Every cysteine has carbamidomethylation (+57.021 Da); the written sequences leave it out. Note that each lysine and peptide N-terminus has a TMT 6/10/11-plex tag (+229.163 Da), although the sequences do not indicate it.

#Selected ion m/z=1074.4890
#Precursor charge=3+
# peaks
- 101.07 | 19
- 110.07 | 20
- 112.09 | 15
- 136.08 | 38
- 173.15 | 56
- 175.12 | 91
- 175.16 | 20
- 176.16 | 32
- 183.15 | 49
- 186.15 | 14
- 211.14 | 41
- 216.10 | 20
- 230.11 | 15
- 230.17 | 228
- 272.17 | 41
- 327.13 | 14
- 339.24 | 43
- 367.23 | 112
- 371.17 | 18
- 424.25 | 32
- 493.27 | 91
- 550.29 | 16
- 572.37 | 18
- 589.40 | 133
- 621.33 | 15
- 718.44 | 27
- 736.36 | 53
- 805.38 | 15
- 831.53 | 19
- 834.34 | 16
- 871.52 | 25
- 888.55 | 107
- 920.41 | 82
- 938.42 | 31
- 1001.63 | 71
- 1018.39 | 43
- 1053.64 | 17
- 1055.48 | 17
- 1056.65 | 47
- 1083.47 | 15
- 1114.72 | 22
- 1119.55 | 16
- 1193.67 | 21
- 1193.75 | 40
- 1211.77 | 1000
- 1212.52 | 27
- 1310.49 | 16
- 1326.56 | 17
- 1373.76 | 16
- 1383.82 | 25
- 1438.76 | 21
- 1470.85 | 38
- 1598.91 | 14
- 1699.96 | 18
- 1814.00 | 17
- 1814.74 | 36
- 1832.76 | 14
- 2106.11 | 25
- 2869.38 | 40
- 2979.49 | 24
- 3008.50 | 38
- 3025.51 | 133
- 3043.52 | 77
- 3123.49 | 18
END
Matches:
#1 HGS(+79.97)GADS(+79.97)DYENTQSGDPLLGLEGKR - 70%
#2 HGS(+79.97)GADSDY(+79.97)ENTQSGDPLLGLEGKR - 25%
The fragments leave the site open.
Source protein: ARF GTPase-activating protein GIT1 (GIT1, Q9Y2X7)
Observed mass: 3220.445 Da
Peak annotations (first sequence): y1+ +R 175.12 | y3+ +GK 589.40 | y4+ +E 718.44 | y5+ +L 831.53 | y6+ +G 888.55 | y7+ +L 1001.63 | y8+ +L 1114.72 | y9+ +P 1211.77 | y11+ +GD 1383.82 | y12+ +S 1470.85 | y13+ +Q 1598.91 | y14+ +T 1699.96 | y15+ +N 1814.00 | y17+ +YE 2106.11 | b1+ +H 367.23 | b2+ +G 424.25 | b6+ 834.34 | y3-NH3+ 572.37 | y6-NH3+ 871.52 | y9-H2O+ 1193.75 | b3-H3PO4+ 493.27 | b4-H3PO4+ 550.29 | b5-H3PO4+ 621.33 | b6-H3PO4+ 736.36 | b8-H3PO4+ 1018.39 | b10-H3PO4+ 1310.49 | a1+ 339.24 | PL-CO internal 183.15 | PL internal 211.14 | NT internal 216.10 | TQ internal 230.11 | immonium Q 101.07 | immonium H 110.07 | immonium R-NH3 112.09 | immonium Y 136.08 | tag ion 230.17

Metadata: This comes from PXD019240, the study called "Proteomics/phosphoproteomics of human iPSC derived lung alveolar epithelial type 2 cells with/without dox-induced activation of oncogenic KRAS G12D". Species: Homo sapiens. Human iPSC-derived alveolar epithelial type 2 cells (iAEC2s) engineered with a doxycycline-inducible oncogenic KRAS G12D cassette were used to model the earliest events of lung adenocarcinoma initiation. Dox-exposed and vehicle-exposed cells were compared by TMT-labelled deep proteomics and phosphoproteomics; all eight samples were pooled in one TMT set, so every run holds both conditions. Experimental condition: strain: iPSC line with NKX2-1 GFP and SFTPC tdTomato reporters; material: iPSC-derived alveolar epithelial type 2 cells; genotype: doxycycline-inducible KRAS G12D in AAVS1; extract: phosphopeptide enrichment; tmt mix: doxycycline vs vehicle. The sample was digested using trypsin. Measured on Q Exactive HF-X. Fragment peaks have been charge-reduced to 1+ wherever their charge could be determined.